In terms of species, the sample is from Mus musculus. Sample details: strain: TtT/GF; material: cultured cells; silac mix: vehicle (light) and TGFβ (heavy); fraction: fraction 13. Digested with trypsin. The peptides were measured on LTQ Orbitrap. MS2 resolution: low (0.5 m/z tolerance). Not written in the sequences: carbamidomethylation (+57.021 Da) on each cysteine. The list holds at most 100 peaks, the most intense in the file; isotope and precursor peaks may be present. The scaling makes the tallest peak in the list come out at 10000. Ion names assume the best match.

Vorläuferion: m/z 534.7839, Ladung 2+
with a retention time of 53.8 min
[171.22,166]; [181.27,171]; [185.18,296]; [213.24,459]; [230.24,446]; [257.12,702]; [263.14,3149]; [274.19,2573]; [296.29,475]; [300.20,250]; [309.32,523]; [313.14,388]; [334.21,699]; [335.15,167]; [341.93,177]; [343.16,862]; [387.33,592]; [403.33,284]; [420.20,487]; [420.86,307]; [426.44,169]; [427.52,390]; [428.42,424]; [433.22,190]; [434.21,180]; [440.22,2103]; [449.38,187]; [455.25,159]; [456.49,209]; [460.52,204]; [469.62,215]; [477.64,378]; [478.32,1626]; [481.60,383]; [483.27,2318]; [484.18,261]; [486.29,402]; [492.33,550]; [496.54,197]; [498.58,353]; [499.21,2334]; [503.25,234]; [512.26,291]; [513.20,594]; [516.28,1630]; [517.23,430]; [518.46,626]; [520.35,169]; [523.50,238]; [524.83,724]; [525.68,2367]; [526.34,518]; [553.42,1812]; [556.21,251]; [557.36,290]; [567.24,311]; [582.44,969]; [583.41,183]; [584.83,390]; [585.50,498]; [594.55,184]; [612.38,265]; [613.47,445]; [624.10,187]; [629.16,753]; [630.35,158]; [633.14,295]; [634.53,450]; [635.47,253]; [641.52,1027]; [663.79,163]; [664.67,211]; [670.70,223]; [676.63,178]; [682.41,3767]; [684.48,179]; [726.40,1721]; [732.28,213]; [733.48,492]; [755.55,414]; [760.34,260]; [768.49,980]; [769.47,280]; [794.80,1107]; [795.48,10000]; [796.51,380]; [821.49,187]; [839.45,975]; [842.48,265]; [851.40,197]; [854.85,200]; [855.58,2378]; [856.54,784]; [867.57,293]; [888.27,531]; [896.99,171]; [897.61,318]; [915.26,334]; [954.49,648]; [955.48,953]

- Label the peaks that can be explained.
  y2 +QR(+6.02) (309.32), y3 +M (440.22), y4 +I (553.42), y5 +E (682.41), y6 +L (795.48), y7 +C (955.48), y7++ (478.32), b2 +IC (274.19), b3 +L (387.33), b4 +E (516.28), b6 +IM (760.34), parent-H2O++ (525.68), b4 iso1 (517.23), y6 iso1 (796.51)

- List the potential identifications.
  1. ICLEIMQR(+6.02) - very strong, 99%